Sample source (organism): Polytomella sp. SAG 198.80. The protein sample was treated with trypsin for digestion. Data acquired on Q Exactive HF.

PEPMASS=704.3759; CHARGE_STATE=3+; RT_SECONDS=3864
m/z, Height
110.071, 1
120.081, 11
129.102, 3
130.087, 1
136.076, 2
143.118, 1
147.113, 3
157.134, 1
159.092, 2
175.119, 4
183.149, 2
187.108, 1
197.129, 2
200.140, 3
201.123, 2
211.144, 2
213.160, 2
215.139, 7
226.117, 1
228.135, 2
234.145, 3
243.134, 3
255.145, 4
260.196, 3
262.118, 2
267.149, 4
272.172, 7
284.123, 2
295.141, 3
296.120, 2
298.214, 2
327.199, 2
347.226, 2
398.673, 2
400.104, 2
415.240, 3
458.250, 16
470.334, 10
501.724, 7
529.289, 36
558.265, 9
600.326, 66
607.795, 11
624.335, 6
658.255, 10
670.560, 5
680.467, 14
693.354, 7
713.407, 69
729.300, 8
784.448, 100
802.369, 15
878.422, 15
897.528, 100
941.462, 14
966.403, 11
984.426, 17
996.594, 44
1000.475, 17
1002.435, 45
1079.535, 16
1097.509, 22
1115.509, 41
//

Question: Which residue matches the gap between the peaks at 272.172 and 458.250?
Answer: A residue mass of 186.079, that of tryptophan (W), matches the observed gap of 186.078.

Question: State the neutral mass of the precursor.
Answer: Multiplying (m/z − 1.00728) by 3 gives a neutral mass of 2110.106 Da.

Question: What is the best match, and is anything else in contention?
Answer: VSSPEGSSAEALVLALAAWPR (high)

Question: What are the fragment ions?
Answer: 175.119 y1; 272.172 y2; 458.250 y3; 529.289 y4; 600.326 y5; 713.407 y6; 784.448 y7; 897.528 y8; 996.594 y9; 187.108 b2; 802.369 b9; 1002.435 b11; 1115.509 b12; 255.145 y2-17; 984.426 b11-18; 1097.509 b12-18; 213.160 internal LV; 284.123 internal PEG; 298.214 internal LAL; 159.092 W immonium

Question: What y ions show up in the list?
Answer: y1, y2, y3, y4, y5, y6, y7, y8 and y9.